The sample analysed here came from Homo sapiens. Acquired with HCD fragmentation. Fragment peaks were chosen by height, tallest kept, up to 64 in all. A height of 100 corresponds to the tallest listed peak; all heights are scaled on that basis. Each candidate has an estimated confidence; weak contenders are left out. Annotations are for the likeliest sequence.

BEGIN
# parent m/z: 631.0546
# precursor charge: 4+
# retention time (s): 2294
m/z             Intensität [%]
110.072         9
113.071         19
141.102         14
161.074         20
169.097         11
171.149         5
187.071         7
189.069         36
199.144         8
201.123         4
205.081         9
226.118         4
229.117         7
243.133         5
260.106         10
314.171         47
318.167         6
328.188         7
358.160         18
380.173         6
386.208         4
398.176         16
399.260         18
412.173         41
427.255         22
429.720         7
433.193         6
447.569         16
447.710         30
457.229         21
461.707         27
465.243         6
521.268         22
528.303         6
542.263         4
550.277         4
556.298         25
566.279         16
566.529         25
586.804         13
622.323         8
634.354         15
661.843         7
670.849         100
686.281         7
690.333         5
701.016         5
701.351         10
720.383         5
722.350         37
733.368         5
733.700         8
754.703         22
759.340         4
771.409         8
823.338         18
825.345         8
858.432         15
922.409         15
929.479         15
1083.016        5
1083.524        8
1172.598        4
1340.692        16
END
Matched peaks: 110.072 [imm(H)], 141.102 [int. AP-CO], 161.074 [a2], 169.097 [int. AP], 189.069 [b2], 226.118 [int. PAG], 260.106 [b3], 386.208 [y7 2+], 429.720 [y8 2+], 447.569 [y14 3+], 465.243 [y9 2+], 521.268 [y5], 566.279 [y23 4+], 566.529 [y23 4+ 13C], 586.804 [y12 2+], 622.323 [y13 2+], 634.354 [y6], 661.843 [y14-H2O 2+], 670.849 [y14 2+], 720.383 [y15 2+], 722.350 [y22 3+], 754.703 [y23 3+], 771.409 [y7], 858.432 [y8], 929.479 [y9], 1083.016 [y22 2+], 1083.524 [y22 2+ 13C], 1172.598 [y12], 1340.692 [y14]
Proposed peptide: GMAPPGDTAM(+15.99)HVPAGSVASHLGTTSR
Chance of being right: 90%
Mods: oxidation on M10
Monoisotopic mass: 2520.1849 Da
Error: +1.7 ppm
Cleavages seen: 12 of 25
Protein: Tumor necrosis factor ligand superfamily member 8 (TNFSF8, P32971)
Protein positions: 11-36
Observed mass: 2520.189 Da
Order taken from the database: G1-M2, P5-H11, G15-V17, G22-R26